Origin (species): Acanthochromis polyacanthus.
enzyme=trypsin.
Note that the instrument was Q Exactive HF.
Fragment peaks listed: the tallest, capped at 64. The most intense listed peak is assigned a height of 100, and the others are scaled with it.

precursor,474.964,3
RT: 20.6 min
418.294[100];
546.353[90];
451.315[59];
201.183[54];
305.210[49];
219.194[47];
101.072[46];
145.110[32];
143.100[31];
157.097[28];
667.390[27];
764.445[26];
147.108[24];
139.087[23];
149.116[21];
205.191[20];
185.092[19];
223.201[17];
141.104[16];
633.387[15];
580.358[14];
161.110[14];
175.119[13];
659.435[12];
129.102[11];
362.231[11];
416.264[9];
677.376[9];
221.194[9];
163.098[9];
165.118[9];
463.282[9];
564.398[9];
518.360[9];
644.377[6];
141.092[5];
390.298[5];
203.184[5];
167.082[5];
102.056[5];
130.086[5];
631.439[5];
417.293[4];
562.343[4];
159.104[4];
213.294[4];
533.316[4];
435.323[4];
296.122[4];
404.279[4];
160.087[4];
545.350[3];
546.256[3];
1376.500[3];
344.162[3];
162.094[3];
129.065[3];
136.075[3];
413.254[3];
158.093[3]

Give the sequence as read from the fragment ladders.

The precursor, m/z 474.964 with charge state 3+, has neutral mass 1421.870 Da.

The y ions, taken from the C-terminus, build up from water plus a proton (19.018):
y1 451.315: +432.297 = K(+304.21)
y2 580.358: +129.043 = E
y3 667.390: +87.032 = S
y4 764.445: +97.055 = P
Step from the final y ion to the whole peptide (MH+): 658.43 = residues left unassigned

b series, read from the N-terminus, beginning at a proton (1.007):
b1 418.294: +417.287 = L/I with the terminal +304.21
b2 546.353: +128.059 = Q
b3 659.435: +113.082 = L/I

The sequence assigned to this spectrum is [+304.2054]-IQLPSEK[+304.2054], and its computed mass is 1421.870 Da. Note that the steps do not separate L from I.

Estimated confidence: very high, 99%
Marked peaks:
* 101.072 = imm. Q
* 102.056 = imm. E
* 305.210 = whole tag
* 390.298 = a1
* 418.294 = b1
* 451.315 = y1
* 518.360 = a2
* 546.353 = b2
* 562.343 = y2-H2O
* 580.358 = y2
* 631.439 = a3
* 659.435 = b3
* 667.390 = y3
* 764.445 = y4